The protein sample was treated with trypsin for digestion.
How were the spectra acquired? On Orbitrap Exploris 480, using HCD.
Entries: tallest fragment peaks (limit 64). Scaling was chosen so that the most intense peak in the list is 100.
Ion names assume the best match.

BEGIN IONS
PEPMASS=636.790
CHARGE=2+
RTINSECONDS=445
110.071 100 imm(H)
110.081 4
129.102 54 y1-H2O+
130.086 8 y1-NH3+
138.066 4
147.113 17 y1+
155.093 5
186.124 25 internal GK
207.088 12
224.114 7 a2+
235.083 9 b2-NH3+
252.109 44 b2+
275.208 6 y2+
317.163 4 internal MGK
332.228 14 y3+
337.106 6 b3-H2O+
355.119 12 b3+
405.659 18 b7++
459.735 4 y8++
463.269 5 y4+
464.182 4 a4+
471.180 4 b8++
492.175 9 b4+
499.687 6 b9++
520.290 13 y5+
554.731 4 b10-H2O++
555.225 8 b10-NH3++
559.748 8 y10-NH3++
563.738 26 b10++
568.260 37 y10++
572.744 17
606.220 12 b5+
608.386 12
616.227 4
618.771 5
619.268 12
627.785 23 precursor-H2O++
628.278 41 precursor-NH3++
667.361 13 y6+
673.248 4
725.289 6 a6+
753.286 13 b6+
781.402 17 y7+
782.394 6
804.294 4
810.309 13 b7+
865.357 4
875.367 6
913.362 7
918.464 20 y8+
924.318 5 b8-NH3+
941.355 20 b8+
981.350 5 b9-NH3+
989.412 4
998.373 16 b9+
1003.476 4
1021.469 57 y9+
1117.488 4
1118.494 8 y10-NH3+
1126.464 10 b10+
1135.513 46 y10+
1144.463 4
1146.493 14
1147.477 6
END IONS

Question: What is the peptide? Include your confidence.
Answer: HNCHNFGMGKK
Posterior probability: 99%

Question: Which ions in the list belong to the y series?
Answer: y1, y2, y3, y4, y5, y6, y7, y8, y9 and y10.

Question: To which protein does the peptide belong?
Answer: Carboxyl transferase (Amuc_0201, B2UM96), residues 60 to 70.